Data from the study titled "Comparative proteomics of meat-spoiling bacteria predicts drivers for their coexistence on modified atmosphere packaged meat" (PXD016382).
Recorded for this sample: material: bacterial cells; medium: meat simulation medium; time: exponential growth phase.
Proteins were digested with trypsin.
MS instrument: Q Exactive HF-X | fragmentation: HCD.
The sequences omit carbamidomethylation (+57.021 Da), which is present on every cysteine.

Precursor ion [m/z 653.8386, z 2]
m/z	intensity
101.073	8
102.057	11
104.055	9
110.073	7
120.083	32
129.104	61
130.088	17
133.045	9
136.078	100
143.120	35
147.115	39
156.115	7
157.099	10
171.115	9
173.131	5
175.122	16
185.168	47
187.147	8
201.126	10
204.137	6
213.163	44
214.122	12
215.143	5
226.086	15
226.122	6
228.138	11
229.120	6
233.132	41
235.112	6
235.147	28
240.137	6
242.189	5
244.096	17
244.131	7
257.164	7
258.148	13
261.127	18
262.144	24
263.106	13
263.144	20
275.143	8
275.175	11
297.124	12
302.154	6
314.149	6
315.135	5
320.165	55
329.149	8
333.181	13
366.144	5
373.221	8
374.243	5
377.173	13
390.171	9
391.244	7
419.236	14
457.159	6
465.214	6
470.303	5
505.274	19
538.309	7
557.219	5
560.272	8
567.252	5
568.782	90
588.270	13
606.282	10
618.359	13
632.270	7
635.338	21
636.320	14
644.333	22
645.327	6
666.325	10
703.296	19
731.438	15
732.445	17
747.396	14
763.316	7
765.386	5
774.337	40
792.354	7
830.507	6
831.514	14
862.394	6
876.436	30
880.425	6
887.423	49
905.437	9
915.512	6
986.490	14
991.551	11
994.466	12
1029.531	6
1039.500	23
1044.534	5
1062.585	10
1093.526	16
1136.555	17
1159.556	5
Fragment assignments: 147.115 y1, 275.175 y2, 374.243 y3, 747.396 y6, 876.436 y7, 1039.500 y8, 1136.555 y9, 568.782 y9++, 171.115 b2, 129.104 y1-H2O, 130.088 y1-NH3, 257.164 y2-H2O, 258.148 y2-NH3, 143.120 a2, 645.327 precursor-NH3++, 390.171 int. PYE, 763.316 int. PYENQM, 101.073 imm. Q, 102.057 imm. E, 104.055 imm. M, 136.078 imm. Y
Likeliest peptide: GIPYENQMVQK (99%)
Elemental formula: C57H91N15O18S | Calculated mass: 1305.6387 Da | Cleavages seen: 7 of 10 | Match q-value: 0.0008 | Measured neutral mass: 1305.663 Da | Residues the ladder does not order: G1-I2, N6-M8